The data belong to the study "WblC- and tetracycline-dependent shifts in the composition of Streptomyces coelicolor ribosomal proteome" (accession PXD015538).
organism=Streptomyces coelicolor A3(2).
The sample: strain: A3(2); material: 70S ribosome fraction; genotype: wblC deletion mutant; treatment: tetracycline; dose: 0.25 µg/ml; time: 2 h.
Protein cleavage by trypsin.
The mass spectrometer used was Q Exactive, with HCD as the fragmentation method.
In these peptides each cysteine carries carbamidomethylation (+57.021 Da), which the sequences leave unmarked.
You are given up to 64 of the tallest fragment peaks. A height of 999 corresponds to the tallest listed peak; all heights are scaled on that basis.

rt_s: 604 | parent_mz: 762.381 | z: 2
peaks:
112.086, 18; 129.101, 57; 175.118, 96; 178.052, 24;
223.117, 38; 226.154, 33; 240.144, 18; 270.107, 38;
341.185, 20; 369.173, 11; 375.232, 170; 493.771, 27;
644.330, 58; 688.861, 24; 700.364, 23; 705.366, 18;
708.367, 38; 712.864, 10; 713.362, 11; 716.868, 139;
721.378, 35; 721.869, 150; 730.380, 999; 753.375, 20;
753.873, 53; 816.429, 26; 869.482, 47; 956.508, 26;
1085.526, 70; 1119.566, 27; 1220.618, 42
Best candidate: M(ox)RTYSPKPGDVTR
How sure: almost certain, 99%
Competing matches: none found
Modifications: oxidation on M1 | Calculated monoisotopic mass: 1522.7562 Da | Cleavages seen: 8 of 12 | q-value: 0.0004 | Protein: Large ribosomal subunit protein uL13 (rplM, Q53874) | Position in protein: 1-13 | Protein's organism: Streptomyces coelicolor
Peak assignments: {"immonium R-NH3": 112.086, "y1": 175.118, "b2-CH4SO": 240.144, "int(PGD)": 270.107, "int(PGDV)": 369.173, "y3": 375.232, "y6": 644.330, "y12++": 688.861, "parent-CH4SO++": 730.380, "parent-H2O++": 753.375, "parent-NH3++": 753.873, "b7-CH4SO": 816.429, "y8": 869.482, "y9": 956.508, "b10-CH4SO": 1085.526, "y10": 1119.566, "y11": 1220.618}